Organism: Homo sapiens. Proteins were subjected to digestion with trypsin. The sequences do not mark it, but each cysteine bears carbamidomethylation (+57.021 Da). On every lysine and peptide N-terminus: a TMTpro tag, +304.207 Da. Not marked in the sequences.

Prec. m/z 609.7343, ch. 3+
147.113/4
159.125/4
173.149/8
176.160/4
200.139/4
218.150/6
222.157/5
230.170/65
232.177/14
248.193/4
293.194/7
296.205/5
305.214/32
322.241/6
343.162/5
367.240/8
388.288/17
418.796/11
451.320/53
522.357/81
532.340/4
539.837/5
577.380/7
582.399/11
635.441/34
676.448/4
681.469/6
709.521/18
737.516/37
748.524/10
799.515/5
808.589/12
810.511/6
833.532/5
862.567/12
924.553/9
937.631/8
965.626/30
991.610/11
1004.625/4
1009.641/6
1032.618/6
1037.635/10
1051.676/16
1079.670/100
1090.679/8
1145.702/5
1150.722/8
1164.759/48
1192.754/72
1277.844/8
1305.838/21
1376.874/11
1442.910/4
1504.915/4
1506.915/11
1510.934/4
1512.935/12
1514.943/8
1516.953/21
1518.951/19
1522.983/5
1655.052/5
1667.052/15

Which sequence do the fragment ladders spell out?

The precursor sits at m/z 609.7343 with charge 3+, so the neutral mass is 1826.181 Da.

The y ions, taken from the C-terminus, build up from water plus a proton (19.018):
y1 451.320: +432.302 = K(+304.21)
y2 522.357: +71.037 = A
y3 635.441: +113.084 = L/I
y4 748.524: +113.083 = L/I
y5 862.567: +114.043 = N
y6 991.610: +129.043 = E
y7 1090.679: +99.069 = V
Subtract the last y ion from the whole peptide (MH+): 736.51 = K(+304.21) with the terminal +304.21

The b series goes from the N-terminus, and its starting value is a proton (1.007):
b1 737.516: +736.509 = K(+304.21) with the terminal +304.21
b3 965.626: +228.110 = a gap that may be D + L/I, or E + V, or M + P (this step gives no order)
b4 1079.670: +114.044 = N
b5 1192.754: +113.084 = L/I
b6 1305.838: +113.084 = L/I
b7 1376.874: +71.036 = A
What remains between the final b ion and the whole peptide (MH+, less water)? 432.30 = K(+304.21)

The sequence assigned to this spectrum is KVENLIAK, and its computed mass is 1826.181 Da. The steps do not tell L from I, so the letters chosen there are not shown by the ladders.

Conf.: very strong
Peak identities: 305.21 [whole tag]; 343.16 [int(VEN)]; 418.80 [b2^2+]; 451.32 [y1]; 522.36 [y2]; 635.44 [y3]; 709.52 [a1]; 737.52 [b1]; 748.52 [y4]; 808.59 [a2]; 862.57 [y5]; 937.63 [a3]; 965.63 [b3]; 991.61 [y6]; 1051.68 [a4]; 1079.67 [b4]; 1090.68 [y7]; 1164.76 [a5]; 1192.75 [b5]; 1277.84 [a6]; 1305.84 [b6]; 1376.87 [b7]